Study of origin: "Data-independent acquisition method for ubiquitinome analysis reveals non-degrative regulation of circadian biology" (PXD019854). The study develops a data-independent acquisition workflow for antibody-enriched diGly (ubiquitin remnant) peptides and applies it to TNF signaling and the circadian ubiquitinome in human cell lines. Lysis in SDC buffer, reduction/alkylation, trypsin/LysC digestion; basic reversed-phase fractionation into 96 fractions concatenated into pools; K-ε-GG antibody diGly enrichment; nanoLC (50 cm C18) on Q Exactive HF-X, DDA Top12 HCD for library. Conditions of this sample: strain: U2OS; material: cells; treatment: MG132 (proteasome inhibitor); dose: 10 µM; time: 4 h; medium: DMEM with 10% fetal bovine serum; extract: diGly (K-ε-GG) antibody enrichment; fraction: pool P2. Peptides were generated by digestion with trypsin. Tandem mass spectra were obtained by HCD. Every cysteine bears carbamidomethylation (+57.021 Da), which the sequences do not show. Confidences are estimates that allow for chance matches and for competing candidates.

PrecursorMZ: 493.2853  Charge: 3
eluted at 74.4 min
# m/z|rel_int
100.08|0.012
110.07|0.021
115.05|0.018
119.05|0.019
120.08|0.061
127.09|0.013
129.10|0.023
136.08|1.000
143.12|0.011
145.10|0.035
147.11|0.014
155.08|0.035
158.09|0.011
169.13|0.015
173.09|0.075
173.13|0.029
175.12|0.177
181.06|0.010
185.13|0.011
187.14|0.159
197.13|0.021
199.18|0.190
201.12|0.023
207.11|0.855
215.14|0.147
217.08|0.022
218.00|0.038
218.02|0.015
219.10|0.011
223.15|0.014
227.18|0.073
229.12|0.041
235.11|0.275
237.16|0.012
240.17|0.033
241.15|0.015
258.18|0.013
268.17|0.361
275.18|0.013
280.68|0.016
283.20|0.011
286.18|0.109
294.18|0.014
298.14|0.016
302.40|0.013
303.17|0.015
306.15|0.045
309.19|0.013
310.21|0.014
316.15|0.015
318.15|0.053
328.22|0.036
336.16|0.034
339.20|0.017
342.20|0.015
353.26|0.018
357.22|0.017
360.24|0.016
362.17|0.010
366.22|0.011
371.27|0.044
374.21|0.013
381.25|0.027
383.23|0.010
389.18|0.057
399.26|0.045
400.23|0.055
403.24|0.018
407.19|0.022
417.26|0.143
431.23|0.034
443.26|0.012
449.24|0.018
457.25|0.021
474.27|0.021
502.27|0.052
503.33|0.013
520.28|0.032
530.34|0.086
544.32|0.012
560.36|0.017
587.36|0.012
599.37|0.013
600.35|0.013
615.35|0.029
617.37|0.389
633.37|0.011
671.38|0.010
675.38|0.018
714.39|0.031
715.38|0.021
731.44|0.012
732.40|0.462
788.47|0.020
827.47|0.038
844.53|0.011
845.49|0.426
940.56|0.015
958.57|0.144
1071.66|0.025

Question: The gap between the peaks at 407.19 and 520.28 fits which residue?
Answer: The step is 113.09; leucine or isoleucine (L/I) has residue mass 113.08 and matches it.

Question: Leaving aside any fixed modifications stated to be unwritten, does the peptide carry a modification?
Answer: Yes. Modification entry: a diglycine remnant of ubiquitin on K11.

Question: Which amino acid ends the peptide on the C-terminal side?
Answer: Arginine, i.e. R.

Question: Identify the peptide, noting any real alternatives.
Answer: AYATLILDSIK[GG]R
Confidence: firm

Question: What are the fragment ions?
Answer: imm Y 136.08; internal AT-CO 145.10; internal AT-H2O 155.08; y1-NH3 158.09; internal AT 173.09; internal SI-CO 173.13; y1 175.12; internal TL-CO 187.14; internal TL-H2O 197.13; internal LI-CO 199.18; internal SI 201.12; a2 207.11; internal TL 215.14; internal LI 227.18; internal LD 229.12; b2 235.11; internal ATL-H2O 268.17; internal ATL 286.18; internal LDS-H2O 298.14; b3 306.15; y4²⁺ 309.19; internal TLI-H2O 310.21; internal LDS 316.15; internal YAT-H2O 318.15; internal TLI 328.22; internal YAT 336.16; internal ILD 342.20; b4-H2O 389.18; internal ATLI 399.26; y2-NH3 400.23; b4 407.19; y2 417.26; internal SIK[GG] 443.26; internal YATL 449.24; b5-H2O 502.27; b5 520.28; y3 530.34; y4-H2O 599.37; y4-NH3 600.35; b6-H2O 615.35; y4 617.37; b6 633.37; y5-H2O 714.39; y5-NH3 715.38; y5 732.40; y6-H2O 827.47; y6 845.49; y7-H2O 940.56; y7 958.57; y8 1071.66

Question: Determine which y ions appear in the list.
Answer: y1, y2, y3, y4, y5, y6, y7 and y8.

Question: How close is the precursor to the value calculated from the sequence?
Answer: The expected m/z is 493.2840, making the error +2.7 ppm.

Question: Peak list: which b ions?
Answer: b2, b3, b4, b5 and b6.

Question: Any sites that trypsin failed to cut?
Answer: The peptide contains none.